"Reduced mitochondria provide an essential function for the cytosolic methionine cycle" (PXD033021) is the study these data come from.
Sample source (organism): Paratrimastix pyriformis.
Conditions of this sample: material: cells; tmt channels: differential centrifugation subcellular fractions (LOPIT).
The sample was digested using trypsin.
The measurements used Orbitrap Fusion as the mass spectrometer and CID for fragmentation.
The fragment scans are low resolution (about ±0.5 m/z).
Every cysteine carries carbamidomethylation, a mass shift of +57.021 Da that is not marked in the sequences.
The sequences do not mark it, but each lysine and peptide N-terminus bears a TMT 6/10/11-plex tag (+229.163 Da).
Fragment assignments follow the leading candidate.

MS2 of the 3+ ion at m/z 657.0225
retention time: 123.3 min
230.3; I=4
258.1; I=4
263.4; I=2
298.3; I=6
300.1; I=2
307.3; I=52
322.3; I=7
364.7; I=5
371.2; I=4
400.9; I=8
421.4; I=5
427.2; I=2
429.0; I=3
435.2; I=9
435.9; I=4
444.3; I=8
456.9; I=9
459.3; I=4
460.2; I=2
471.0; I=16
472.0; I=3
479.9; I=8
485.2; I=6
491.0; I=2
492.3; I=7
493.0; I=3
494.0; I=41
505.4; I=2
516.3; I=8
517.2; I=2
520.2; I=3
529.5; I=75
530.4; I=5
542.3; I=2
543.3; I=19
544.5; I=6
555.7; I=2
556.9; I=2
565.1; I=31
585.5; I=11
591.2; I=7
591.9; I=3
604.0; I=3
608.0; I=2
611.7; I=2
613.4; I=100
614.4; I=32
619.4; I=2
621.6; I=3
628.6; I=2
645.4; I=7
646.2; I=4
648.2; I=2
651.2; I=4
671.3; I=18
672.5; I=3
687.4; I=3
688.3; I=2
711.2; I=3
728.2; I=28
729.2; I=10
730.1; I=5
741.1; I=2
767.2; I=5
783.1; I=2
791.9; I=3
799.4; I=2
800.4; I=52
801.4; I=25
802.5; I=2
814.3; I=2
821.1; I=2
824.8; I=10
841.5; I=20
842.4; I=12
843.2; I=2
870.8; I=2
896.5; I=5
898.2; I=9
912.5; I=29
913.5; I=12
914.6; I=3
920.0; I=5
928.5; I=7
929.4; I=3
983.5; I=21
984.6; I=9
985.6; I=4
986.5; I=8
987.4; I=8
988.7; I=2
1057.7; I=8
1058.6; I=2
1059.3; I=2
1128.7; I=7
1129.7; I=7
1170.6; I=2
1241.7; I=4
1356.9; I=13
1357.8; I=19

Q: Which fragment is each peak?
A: 322.3: y2+; 459.3: y3+; 516.3: y4+; 613.4: y5+; 307.3: y5++; 728.2: y6+; 841.5: y7+; 421.4: y7++; 912.5: y8+; 456.9: y8++; 983.5: y9+; 492.3: y9++; 585.5: y10++; 444.3: b2+; 543.3: b3+; 671.3: b4+; 800.4: b5+; 986.5: b6+; 494.0: b6++; 1057.7: b7+; 529.5: b7++; 1128.7: b8+; 565.1: b8++; 1241.7: b9+; 1356.9: b10+; 824.8: b13++; 898.2: b14++; 517.2: y4+ 13C; 544.5: b3+ 13C; 614.4: y5+ 13C; 672.5: b4+ 13C; 729.2: y6+ 13C; 801.4: b5+ 13C; 842.4: y7+ 13C; 913.5: y8+ 13C; 984.6: y9+ 13C; 1058.6: b7+ 13C; 1129.7: b8+ 13C

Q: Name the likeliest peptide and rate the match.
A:
- TLVQEWAALDPGHFR (very high, 99%)

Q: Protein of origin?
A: 1-alkyl-2-acetylglycerophosphocholine esterase (PAPYR_4574, A0ABQ8UPR0), residues 695 to 709; it is shared, with other genes numbering 1.